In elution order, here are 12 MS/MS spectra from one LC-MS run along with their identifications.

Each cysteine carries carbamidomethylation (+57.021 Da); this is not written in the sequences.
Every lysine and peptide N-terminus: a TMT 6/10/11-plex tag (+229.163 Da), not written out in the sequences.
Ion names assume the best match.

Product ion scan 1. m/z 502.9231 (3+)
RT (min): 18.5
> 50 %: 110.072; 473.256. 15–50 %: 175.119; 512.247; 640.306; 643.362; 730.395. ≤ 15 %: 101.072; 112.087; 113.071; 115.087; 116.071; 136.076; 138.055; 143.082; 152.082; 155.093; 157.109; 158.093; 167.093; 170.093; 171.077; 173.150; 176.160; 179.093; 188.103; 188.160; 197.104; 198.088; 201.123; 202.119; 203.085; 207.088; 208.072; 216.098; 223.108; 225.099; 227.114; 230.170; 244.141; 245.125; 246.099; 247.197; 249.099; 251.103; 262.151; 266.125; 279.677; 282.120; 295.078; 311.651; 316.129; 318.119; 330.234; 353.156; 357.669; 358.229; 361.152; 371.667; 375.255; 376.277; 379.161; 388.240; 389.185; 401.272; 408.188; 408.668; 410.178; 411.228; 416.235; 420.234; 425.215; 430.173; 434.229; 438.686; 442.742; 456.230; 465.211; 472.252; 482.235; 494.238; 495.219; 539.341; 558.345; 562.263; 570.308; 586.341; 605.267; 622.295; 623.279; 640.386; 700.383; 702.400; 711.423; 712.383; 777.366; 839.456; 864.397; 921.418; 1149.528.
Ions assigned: 101.072 (imm. Q) | 110.072 (imm. H) | 112.087 (imm. R-NH3) | 136.076 (imm. Y) | 157.109 (y1-H2O) | 158.093 (y1-NH3) | 175.119 (y1) | 188.103 (internal QS-CO) | 197.104 (internal SH-CO) | 198.088 (internal QS-H2O) | 207.088 (internal SH-H2O) | 216.098 (internal QS) | 223.108 (internal SY-CO) | 225.099 (internal SH) | 230.170 (intact tag) | 244.141 (y2-H2O) | 245.125 (y2-NH3) | 251.103 (internal SY) | 262.151 (y2) | 266.125 (internal HQ) | 282.120 (internal GSH) | 311.651 (y5-H2O^2) | 330.234 (a1) | 353.156 (internal SHQ) | 358.229 (b1) | 361.152 (internal QSY-H2O) | 379.161 (internal QSY) | 389.185 (y6^2) | 408.188 (y3-NH3) | 410.178 (internal GSHQ) | 425.215 (y3) | 434.229 (b6^2) | 456.230 (b2-NH3) | 473.256 (b2) | 494.238 (y4-H2O) | 495.219 (y4-NH3) | 512.247 (y4) | 558.345 (a3) | 586.341 (b3) | 622.295 (y5-H2O) | 623.279 (y5-NH3) | 640.306 (y5) | 643.362 (b4) | 702.400 (a5) | 712.383 (b5-H2O) | 730.395 (b5) | 777.366 (y6) | 864.397 (y7) | 921.418 (y8) | 1149.528 (y10)
Top hit: QDIGSHQSYSR - 0.99
Formula: C60[13C]4H100N19[15N]O22
Precursor error: +3.3 ppm
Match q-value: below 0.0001

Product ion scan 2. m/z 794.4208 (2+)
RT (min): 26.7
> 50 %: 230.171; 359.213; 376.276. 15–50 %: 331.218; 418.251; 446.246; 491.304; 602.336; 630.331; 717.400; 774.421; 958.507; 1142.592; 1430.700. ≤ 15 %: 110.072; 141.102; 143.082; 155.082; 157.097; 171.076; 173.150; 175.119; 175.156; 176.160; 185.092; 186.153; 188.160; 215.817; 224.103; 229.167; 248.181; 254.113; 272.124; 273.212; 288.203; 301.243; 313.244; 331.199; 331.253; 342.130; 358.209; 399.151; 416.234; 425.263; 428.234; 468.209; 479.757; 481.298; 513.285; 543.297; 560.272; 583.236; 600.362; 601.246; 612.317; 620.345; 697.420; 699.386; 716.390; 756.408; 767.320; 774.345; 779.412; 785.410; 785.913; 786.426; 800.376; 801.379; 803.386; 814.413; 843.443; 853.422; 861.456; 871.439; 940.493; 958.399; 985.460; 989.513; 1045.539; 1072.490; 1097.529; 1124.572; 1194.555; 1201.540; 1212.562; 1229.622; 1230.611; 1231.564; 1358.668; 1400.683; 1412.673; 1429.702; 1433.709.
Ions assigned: 155.082 (internal GP) | 157.097 (internal SP-CO) | 185.092 (internal SP) | 230.171 (intact tag) | 254.113 (internal SPS-H2O) | 272.124 (internal SPS) | 331.218 (a1) | 342.130 (internal PED) | 359.213 (b1) | 376.276 (y1) | 399.151 (internal GPED) | 418.251 (a2) | 428.234 (b2-H2O) | 446.246 (b2) | 468.209 (internal PSGPE) | 479.757 (y7^2) | 491.304 (y2) | 543.297 (b3) | 583.236 (internal PSGPED) | 602.336 (y3-H2O) | 612.317 (b4-H2O) | 620.345 (y3) | 630.331 (b4) | 699.386 (y4-H2O) | 717.400 (y4) | 756.408 (y5-H2O) | 774.421 (y5) | 785.410 (p-H2O^2) | 785.913 (p-NH3^2) | 786.426 (a6) | 814.413 (b6) | 843.443 (y6-H2O) | 853.422 (b7-H2O) | 861.456 (y6) | 871.439 (b7) | 940.493 (y7-H2O) | 958.507 (y7) | 1045.539 (y8) | 1097.529 (b9) | 1124.572 (y9-H2O) | 1142.592 (y9) | 1194.555 (b10-H2O) | 1212.562 (b10) | 1229.622 (y10)
Top hit: ESPSPSGPEDK - 0.99
Formula: C62[13C]8H112N14[15N]2O25
Precursor error: +4.8 ppm
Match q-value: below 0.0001

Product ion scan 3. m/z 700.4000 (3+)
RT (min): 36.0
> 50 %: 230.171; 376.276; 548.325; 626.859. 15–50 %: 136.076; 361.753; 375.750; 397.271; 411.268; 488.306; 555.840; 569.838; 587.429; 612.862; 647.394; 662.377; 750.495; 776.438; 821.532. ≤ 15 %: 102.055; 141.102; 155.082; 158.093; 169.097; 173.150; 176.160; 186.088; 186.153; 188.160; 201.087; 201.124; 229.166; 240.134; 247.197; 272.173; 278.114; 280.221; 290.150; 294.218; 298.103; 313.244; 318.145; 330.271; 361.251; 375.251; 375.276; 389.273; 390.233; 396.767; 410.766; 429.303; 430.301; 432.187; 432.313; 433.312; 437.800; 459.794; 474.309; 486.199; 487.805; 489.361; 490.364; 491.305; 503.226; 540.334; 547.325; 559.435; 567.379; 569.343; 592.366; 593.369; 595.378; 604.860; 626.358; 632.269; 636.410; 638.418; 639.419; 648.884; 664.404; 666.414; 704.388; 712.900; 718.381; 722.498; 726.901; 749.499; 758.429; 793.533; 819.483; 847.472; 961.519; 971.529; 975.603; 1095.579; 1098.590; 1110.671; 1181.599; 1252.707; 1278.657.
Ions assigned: 102.055 (imm. E) | 136.076 (imm. Y) | 141.102 (internal AP-CO) | 155.082 (internal PG) | 158.093 (internal NA-CO) | 169.097 (internal AP) | 186.088 (internal NA) | 201.087 (internal AE) | 230.171 (intact tag) | 278.114 (internal YN) | 294.218 (b1^2) | 318.145 (internal PGY) | 375.750 (b2^2) | 376.276 (y1) | 411.268 (b3^2) | 432.187 (internal PGYN) | 459.794 (b4^2) | 488.306 (b5^2) | 491.305 (y2) | 503.226 (internal PGYNA) | 548.325 (y3) | 559.435 (a1) | 569.838 (b6^2) | 587.429 (b1) | 626.859 (b7^2) | 632.269 (internal PGYNAE) | 647.394 (y4) | 662.377 (b8^2) | 718.381 (b9-NH3^2) | 722.498 (a2) | 726.901 (b9^2) | 750.495 (b2) | 758.429 (y5-H2O) | 776.438 (y5) | 793.533 (a3) | 821.532 (b3) | 847.472 (y6) | 961.519 (y7) | 975.603 (b5) | 1181.599 (y9) | 1252.707 (b7) | 1278.657 (y10)
Top hit: KYAPGYNAEVGDK - 0.99
Formula: C87[13C]12H154N19[15N]3O27
Precursor error: +5.4 ppm
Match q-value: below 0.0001

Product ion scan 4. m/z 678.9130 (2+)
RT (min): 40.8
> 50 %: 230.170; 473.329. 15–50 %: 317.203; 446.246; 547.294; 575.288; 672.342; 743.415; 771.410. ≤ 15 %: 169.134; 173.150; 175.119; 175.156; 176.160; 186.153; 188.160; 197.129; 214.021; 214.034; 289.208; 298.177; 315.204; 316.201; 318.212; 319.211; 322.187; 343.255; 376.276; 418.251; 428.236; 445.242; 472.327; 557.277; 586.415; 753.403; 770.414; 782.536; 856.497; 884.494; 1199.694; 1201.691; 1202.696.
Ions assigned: 169.134 (internal PV-CO) | 197.129 (internal PV) | 230.170 (intact tag) | 289.208 (a1) | 317.203 (b1) | 376.276 (y1) | 418.251 (a2) | 428.236 (b2-H2O) | 446.246 (b2) | 473.329 (y2) | 547.294 (a3) | 557.277 (b3-H2O) | 575.288 (b3) | 586.415 (y3) | 672.342 (b4) | 743.415 (a5) | 753.403 (b5-H2O) | 771.410 (b5) | 782.536 (y5) | 856.497 (a6) | 884.494 (b6)
Top hit: SEEPVIPK - 0.99
Formula: C56[13C]8H107N11[15N]2O18
Precursor error: +3.6 ppm
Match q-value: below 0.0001

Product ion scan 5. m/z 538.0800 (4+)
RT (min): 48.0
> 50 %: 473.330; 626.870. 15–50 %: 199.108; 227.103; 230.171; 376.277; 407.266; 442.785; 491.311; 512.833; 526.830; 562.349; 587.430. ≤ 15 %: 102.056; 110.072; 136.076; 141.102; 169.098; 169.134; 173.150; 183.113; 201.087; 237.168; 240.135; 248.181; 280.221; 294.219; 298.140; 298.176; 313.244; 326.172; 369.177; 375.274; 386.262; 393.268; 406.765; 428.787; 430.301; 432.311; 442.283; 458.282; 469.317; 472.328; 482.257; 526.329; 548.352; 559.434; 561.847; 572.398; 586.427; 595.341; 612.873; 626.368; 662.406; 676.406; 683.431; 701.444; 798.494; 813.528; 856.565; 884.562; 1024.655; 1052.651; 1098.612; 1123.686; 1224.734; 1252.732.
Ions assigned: 102.056 (imm. E) | 141.102 (internal AP-CO) | 169.098 (internal AP) | 199.108 (internal PE-CO) | 201.087 (internal EA) | 227.103 (internal PE) | 230.171 (intact tag) | 237.168 (y2^2) | 240.135 (internal APA) | 294.219 (b1^2) | 298.140 (internal PEA) | 326.172 (internal EVP) | 369.177 (internal EAPA) | 376.277 (y1) | 407.266 (b3^2) | 442.785 (b4^2) | 473.330 (y2) | 491.311 (b5^2) | 526.830 (b6^2) | 559.434 (a1) | 562.349 (b7^2) | 572.398 (y3) | 587.430 (b1) | 626.870 (b8^2) | 676.406 (b9^2) | 683.431 (y4-H2O) | 701.444 (y4) | 798.494 (y5) | 813.528 (b3) | 856.565 (a4) | 884.562 (b4) | 1024.655 (a6) | 1052.651 (b6) | 1123.686 (b7) | 1224.734 (a8) | 1252.732 (b8)
Top hit: KPEAPAAEVPEVPK - 0.99
Formula: C90[13C]12H168N19[15N]3O27
Precursor error: +6.8 ppm
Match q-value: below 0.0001

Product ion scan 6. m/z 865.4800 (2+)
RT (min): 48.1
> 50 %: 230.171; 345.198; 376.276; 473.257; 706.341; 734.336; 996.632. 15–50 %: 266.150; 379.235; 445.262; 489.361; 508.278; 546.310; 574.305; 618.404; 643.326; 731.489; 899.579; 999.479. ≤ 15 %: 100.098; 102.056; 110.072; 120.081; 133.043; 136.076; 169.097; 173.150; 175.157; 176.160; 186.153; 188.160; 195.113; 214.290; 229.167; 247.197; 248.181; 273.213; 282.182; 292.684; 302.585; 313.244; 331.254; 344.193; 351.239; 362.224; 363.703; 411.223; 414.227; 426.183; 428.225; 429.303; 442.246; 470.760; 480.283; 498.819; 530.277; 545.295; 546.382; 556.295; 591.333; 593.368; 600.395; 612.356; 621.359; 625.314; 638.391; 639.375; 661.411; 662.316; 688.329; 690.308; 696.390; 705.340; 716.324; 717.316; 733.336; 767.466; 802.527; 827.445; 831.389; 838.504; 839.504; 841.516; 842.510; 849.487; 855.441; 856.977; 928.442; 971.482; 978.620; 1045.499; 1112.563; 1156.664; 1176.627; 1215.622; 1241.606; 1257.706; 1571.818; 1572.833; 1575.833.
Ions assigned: 102.056 (imm. E) | 133.043 (imm. C(cam)) | 169.097 (internal PA) | 195.113 (internal PP) | 230.171 (intact tag) | 266.150 (internal PPA) | 282.182 (internal PAI) | 345.198 (b1) | 376.276 (y1) | 379.235 (internal PPAI) | 411.223 (internal PAIE) | 426.183 (internal CPPA) | 445.262 (a2) | 473.257 (b2) | 489.361 (y2) | 498.819 (y7^2) | 508.278 (internal PPAIE) | 546.310 (a3) | 556.295 (b3-H2O) | 574.305 (b3) | 600.395 (y3-H2O) | 618.404 (y3) | 621.359 (internal PPAIEL) | 706.341 (a4) | 716.324 (b4-H2O) | 717.316 (b4-NH3) | 731.489 (y4) | 734.336 (b4) | 802.527 (y5) | 831.389 (b5) | 856.977 (p-NH3^2) | 899.579 (y6) | 928.442 (b6) | 971.482 (a7) | 978.620 (y7-H2O) | 996.632 (y7) | 999.479 (b7) | 1112.563 (b8) | 1156.664 (y8) | 1241.606 (b9) | 1257.706 (y9)
Top hit: DQTCPPAIELK - 0.90
Formula: C70[13C]8H130N16[15N]2O23S
Precursor error: -1.8 ppm
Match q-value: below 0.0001

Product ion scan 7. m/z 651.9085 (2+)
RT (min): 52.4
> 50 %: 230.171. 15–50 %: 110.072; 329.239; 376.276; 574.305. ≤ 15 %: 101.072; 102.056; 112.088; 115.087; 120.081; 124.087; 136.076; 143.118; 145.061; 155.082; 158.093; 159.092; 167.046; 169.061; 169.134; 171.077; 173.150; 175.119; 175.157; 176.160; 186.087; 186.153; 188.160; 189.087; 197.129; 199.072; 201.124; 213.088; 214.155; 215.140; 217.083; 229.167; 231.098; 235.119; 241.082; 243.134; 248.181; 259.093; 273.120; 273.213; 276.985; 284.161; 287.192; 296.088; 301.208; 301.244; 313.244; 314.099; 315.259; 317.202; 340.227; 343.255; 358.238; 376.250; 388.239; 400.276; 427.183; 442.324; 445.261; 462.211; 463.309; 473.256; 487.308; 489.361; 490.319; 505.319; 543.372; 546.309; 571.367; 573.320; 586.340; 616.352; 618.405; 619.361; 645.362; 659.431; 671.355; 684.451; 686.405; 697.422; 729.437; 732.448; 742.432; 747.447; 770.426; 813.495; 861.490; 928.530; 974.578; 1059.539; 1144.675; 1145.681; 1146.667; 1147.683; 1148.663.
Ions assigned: 102.056 (imm. E) | 230.171 (intact tag) | 301.244 (a1) | 329.239 (b1) | 376.276 (y1) | 442.324 (b2) | 490.319 (y2) | 543.372 (a3) | 571.367 (b3) | 619.361 (y3) | 684.451 (b4) | 732.448 (y4) | 813.495 (b5) | 861.490 (y5) | 974.578 (y6)
Top hit: VLELENK - 0.99
Formula: C53[13C]8H105N11[15N]2O17
Precursor error: +4.9 ppm
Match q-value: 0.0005

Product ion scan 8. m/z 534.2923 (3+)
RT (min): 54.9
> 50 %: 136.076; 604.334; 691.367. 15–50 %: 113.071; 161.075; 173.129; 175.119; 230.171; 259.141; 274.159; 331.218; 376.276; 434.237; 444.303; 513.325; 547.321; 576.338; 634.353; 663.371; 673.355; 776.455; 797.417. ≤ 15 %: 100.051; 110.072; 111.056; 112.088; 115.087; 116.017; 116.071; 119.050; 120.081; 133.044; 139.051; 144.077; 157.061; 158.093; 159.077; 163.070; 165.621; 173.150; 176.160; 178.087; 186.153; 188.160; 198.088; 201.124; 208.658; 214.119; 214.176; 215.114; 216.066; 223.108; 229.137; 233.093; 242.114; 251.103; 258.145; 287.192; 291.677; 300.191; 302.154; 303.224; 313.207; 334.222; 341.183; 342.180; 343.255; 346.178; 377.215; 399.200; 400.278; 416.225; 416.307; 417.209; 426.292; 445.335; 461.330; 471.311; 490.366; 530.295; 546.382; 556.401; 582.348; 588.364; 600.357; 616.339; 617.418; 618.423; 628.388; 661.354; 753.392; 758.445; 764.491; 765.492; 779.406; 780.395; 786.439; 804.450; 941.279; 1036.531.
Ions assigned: 112.088 (imm. R-NH3) | 133.044 (imm. C(cam)) | 136.076 (imm. Y) | 158.093 (y1-NH3) | 159.077 (internal GT) | 173.129 (internal SI-CO) | 175.119 (y1) | 201.124 (internal SI) | 223.108 (internal YS-CO) | 230.171 (intact tag) | 233.093 (internal YS-H2O) | 251.103 (internal YS) | 258.145 (internal SLG) | 259.141 (y2-NH3) | 303.224 (a1) | 331.218 (b1) | 377.215 (y3) | 416.225 (y4-H2O) | 416.307 (a2) | 417.209 (y4-NH3) | 426.292 (b2-H2O) | 434.237 (y4) | 444.303 (b2) | 530.295 (y5-NH3) | 547.321 (y5) | 576.338 (a3) | 604.334 (b3) | 616.339 (y6-H2O) | 634.353 (y6) | 663.371 (a4) | 673.355 (b4-H2O) | 691.367 (b4) | 776.455 (a5) | 779.406 (y7-H2O) | 780.395 (y7-NH3) | 786.439 (b5-H2O) | 797.417 (y7) | 804.450 (b5) | 1036.531 (b7-H2O)
Top hit: TLCSIYSLGTTR - 0.99
Formula: C66[13C]4H118N17[15N]O22S
Precursor error: +3.6 ppm
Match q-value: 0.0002

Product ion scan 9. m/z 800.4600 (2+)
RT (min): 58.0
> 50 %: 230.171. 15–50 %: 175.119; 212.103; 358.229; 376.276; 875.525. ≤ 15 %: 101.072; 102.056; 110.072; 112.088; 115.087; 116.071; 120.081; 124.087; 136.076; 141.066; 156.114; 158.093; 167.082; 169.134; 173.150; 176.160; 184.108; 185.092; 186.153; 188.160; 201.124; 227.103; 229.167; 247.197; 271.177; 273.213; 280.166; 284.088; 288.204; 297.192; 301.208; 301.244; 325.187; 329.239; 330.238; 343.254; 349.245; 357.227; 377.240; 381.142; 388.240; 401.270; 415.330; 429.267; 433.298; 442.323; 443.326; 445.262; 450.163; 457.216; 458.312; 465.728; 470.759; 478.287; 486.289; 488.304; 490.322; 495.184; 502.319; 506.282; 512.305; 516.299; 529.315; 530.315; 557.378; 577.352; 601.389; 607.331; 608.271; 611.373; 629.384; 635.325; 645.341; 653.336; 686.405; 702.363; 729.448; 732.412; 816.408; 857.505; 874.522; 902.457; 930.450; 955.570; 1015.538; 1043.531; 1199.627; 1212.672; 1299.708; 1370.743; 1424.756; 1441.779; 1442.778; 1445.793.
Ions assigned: 102.056 (imm. E) | 112.088 (imm. R-NH3) | 158.093 (y1-NH3) | 175.119 (y1) | 230.171 (intact tag) | 271.177 (y2-NH3) | 273.213 (a1) | 288.204 (y2) | 301.208 (b1) | 388.240 (b2) | 445.262 (b3) | 458.312 (y4) | 478.287 (y9^2) | 488.304 (a4) | 516.299 (b4) | 557.378 (y5) | 645.341 (b5) | 702.363 (b6) | 816.408 (b7) | 902.457 (a8) | 930.450 (b8) | 955.570 (y9) | 1015.538 (a9) | 1043.531 (b9) | 1199.627 (b11) | 1212.672 (y12) | 1299.708 (y13)
Top hit: ASGAEGNNIVGLLR - 0.99
Formula: C65[13C]4H119N20[15N]O22
Precursor error: +7.0 ppm
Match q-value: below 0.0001

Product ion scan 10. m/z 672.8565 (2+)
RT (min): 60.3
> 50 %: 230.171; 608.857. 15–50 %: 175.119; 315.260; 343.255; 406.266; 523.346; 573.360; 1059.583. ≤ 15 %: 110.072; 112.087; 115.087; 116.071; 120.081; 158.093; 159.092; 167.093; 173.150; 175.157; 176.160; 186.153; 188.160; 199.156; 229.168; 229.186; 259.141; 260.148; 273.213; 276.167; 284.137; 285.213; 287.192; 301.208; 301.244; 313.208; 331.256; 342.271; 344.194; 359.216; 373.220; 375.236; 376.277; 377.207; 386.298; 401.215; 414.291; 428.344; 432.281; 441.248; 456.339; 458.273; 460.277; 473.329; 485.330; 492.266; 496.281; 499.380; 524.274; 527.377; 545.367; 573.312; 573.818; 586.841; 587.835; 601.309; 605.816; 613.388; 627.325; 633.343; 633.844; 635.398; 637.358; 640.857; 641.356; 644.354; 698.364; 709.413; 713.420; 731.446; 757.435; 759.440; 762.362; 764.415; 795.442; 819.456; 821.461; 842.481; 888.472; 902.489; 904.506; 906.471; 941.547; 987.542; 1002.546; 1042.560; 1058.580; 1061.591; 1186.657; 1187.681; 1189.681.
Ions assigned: 112.087 (imm. R-NH3) | 120.081 (imm. F) | 158.093 (y1-NH3) | 159.092 (imm. W) | 175.119 (y1) | 230.171 (intact tag) | 259.141 (y2-NH3) | 276.167 (y2) | 375.236 (y3) | 377.207 (b1) | 458.273 (y4-CH4SO) | 460.277 (b2-CH4SO) | 496.281 (a2) | 524.274 (b2) | 573.360 (b3-CH4SO) | 637.358 (b3) | 640.857 (p-CH4SO^2) | 641.356 (p-CH4SO^2 iso1) | 644.354 (y5-CH4SO) | 757.435 (y6-CH4SO) | 759.440 (b4-CH4SO) | 904.506 (y7-CH4SO) | 906.471 (b5-CH4SO)
Top hit: M[+15.9949]FLWM[+15.9949]VTR - 0.90
Formula: C59[13C]4H98N13[15N]O14S2
Precursor error: +3.8 ppm
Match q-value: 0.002

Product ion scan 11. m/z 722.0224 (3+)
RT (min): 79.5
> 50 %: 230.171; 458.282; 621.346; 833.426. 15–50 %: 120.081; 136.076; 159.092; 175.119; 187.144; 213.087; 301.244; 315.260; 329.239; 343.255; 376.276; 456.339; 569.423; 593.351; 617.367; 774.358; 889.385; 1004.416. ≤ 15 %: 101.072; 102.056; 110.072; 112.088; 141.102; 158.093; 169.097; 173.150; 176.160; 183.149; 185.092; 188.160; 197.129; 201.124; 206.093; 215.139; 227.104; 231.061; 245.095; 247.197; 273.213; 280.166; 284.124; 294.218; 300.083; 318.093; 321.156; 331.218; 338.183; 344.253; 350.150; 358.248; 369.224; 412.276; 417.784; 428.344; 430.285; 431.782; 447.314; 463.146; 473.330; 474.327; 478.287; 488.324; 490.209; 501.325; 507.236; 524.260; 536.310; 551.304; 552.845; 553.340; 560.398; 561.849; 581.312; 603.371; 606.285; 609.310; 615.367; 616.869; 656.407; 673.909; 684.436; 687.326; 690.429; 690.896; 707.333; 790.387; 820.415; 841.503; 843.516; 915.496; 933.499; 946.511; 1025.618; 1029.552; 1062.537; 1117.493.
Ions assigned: 102.056 (imm. E) | 112.088 (imm. R-NH3) | 136.076 (imm. Y) | 158.093 (y1-NH3) | 159.092 (imm. W) | 175.119 (y1) | 185.092 (internal PD-CO) | 187.144 (internal LT-CO) | 197.129 (internal LT-H2O) | 213.087 (internal PD) | 215.139 (internal LT) | 230.171 (intact tag) | 231.061 (internal DD) | 300.083 (internal DDS-H2O) | 301.244 (a1) | 318.093 (internal DDS) | 321.156 (y2-NH3) | 329.239 (b1) | 338.183 (y2) | 350.150 (internal YW) | 430.285 (a2) | 458.282 (b2) | 507.236 (y3-NH3) | 524.260 (y3) | 593.351 (a3) | 621.346 (b3) | 687.326 (y4) | 774.358 (y5) | 833.426 (b5) | 889.385 (y6) | 946.511 (b6) | 1004.416 (y7) | 1029.552 (b7-H2O) | 1117.493 (y8)
Top hit: VEYPDLTIDDSYWYR - 0.99
Formula: C98[13C]4H143N20[15N]O31
Precursor error: +4.2 ppm
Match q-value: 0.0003

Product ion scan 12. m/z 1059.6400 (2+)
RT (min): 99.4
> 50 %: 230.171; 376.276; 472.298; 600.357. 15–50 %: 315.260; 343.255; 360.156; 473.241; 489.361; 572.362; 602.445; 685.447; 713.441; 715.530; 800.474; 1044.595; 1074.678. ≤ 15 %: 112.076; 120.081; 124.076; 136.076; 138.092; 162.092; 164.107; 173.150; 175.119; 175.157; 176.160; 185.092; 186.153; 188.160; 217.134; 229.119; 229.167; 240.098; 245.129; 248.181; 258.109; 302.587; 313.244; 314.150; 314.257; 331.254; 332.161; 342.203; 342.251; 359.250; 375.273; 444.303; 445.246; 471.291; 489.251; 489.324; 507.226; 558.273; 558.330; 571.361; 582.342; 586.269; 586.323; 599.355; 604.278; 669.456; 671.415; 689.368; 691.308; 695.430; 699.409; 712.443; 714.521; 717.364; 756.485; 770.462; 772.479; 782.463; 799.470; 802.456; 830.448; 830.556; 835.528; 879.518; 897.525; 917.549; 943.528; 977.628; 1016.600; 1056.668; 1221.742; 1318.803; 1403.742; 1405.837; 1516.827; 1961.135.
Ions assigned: 120.081 (imm. F) | 185.092 (internal SP) | 217.134 (internal PF-CO) | 229.119 (internal DL) | 230.171 (intact tag) | 240.098 (internal EQ-H2O) | 245.129 (internal PF) | 258.109 (internal EQ) | 314.150 (internal SPF-H2O) | 315.260 (a1) | 332.161 (internal SPF) | 342.203 (internal DLL) | 343.255 (b1) | 359.250 (y1-NH3) | 360.156 (internal PFD) | 376.276 (y1) | 444.303 (a2) | 445.246 (internal LSPF) | 472.298 (b2) | 473.241 (internal PFDL) | 489.251 (internal PFPF) | 489.361 (y2) | 507.226 (internal FPFD) | 572.362 (a3) | 582.342 (b3-H2O) | 586.323 (internal PFDLL) | 600.357 (b3) | 602.445 (y3) | 604.278 (internal PFPFD) | 685.447 (a4) | 695.430 (b4-H2O) | 699.409 (internal PFDLLL) | 713.441 (b4) | 715.530 (y4) | 717.364 (internal PFPFDL) | 772.479 (a5) | 782.463 (b5-H2O) | 800.474 (b5) | 830.556 (y5) | 879.518 (b6-H2O) | 897.525 (b6) | 977.628 (y6) | 1016.600 (a7) | 1044.595 (b7) | 1056.668 (y7-H2O) | 1074.678 (y7) | 1221.742 (y8) | 1318.803 (y9) | 1403.742 (b10) | 1405.837 (y10) | 1516.827 (b11)
Top hit: IEQLSPFPFDLLLK - 0.99
Formula: C97[13C]8H166N18[15N]2O25
Precursor error: +5.3 ppm
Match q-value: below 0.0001

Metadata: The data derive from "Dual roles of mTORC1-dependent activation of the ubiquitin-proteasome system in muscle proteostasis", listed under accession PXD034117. The sample derives from Mus musculus. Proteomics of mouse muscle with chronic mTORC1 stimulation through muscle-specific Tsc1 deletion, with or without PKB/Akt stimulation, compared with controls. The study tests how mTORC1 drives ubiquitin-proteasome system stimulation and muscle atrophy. Sample details: material: skeletal muscle. Proteins were digested with trypsin. Source instrument: Q Exactive HF.